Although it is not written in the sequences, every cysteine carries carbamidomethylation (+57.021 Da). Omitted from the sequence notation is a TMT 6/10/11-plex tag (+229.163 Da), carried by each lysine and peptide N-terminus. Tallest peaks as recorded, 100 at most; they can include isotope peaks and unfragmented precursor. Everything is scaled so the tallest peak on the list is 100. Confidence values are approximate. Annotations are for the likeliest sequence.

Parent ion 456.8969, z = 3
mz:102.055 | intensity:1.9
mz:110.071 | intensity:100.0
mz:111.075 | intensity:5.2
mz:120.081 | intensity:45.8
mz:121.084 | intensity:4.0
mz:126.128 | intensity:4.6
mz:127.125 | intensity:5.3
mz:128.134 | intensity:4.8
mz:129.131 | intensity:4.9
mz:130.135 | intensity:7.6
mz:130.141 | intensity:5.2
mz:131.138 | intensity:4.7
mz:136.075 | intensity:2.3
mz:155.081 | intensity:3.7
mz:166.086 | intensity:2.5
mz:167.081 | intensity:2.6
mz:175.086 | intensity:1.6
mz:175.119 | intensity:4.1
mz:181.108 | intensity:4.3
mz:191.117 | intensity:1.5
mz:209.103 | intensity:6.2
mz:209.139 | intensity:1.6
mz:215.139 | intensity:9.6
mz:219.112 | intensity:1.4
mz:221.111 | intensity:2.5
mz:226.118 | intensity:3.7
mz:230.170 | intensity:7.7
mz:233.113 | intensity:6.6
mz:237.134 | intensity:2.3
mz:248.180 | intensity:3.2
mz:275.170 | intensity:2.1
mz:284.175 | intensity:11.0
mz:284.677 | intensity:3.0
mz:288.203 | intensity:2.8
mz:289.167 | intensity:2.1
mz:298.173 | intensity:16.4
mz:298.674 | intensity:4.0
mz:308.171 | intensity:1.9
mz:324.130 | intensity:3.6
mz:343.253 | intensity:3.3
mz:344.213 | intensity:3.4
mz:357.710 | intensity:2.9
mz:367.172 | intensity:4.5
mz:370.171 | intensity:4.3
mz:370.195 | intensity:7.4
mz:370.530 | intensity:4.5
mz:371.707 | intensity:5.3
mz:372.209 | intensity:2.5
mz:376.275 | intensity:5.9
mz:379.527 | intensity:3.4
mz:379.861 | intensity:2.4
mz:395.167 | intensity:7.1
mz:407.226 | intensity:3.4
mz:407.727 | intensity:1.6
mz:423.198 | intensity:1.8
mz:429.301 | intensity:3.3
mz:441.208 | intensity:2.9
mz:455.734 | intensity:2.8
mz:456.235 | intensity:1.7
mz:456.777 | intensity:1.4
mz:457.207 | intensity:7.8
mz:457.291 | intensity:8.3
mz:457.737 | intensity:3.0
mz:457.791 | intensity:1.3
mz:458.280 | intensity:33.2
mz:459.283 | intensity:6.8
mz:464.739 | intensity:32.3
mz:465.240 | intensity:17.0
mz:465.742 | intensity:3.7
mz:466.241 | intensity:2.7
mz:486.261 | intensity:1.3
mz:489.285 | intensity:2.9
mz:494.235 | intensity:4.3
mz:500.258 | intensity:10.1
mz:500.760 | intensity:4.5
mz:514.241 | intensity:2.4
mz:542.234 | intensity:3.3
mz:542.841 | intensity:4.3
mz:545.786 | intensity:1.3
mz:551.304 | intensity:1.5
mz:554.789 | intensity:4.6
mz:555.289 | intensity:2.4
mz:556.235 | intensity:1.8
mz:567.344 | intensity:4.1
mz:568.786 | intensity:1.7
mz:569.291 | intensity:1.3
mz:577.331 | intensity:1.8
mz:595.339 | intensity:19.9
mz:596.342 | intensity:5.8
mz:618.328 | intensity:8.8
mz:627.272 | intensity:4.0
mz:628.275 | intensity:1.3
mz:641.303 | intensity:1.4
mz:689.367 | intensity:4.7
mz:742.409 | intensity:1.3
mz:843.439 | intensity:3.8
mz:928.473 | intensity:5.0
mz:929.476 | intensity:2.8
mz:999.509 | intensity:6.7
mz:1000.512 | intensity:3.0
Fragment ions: 110.071 = immonium H, 111.075 = immonium H isotope, 120.081 = immonium F, 121.084 = immonium F isotope, 126.128 = tag reporter, 127.125 = tag reporter, 128.134 = tag reporter, 129.131 = tag reporter, 130.135 = tag reporter, 130.141 = tag reporter, 131.138 = tag reporter, 181.108 = int AH-CO, 191.117 = int FA-CO, 209.103 = int AH, 209.139 = int HV-CO, 219.112 = int FA, 230.170 = intact tag, 233.113 = y(2), 237.134 = int HV, 289.167 = b(3)-H2O++, 298.173 = b(3)++, 298.674 = b(3)++ isotope, 308.171 = int AHV, 324.130 = int DAH, 343.253 = b(1), 370.171 = y(3), 371.707 = b(4)++, 372.209 = b(4)++ isotope, 395.167 = int ADAH, 407.226 = b(5)++, 407.727 = b(5)++ isotope, 423.198 = y(4)-H2O, 441.208 = y(4), 464.739 = b(6)++, 465.240 = b(6)++ isotope, 465.742 = b(6)++ 2nd isotope, 466.241 = b(6)++ 3rd isotope, 500.258 = b(7)++, 500.760 = b(7)++ isotope, 556.235 = y(5), 567.344 = a(3), 568.786 = b(8)++, 569.291 = b(8)++ isotope, 577.331 = b(3)-H2O, 595.339 = b(3), 596.342 = b(3) isotope, 627.272 = y(6), 628.275 = y(6) isotope, 742.409 = b(4), 928.473 = b(6), 929.476 = b(6) isotope, 999.509 = b(7), 1000.512 = b(7) isotope
Top candidate: IDHFADAHVD, probability 99%
Elemental formula: C58[13C]4H90N15[15N]O19 | Calculated mass: 1367.6673 Da | Intensity explained: 67% | Cleavage: one end was not made by the enzyme

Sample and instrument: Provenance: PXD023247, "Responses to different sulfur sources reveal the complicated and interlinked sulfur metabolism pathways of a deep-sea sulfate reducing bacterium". Species sampled: Oceanidesulfovibrio marinus. Experimental condition: run type: fraction series; strain: CS1; material: cells. Digestion protease: trypsin. Note that the data were acquired on Q Exactive Plus with HCD fragmentation.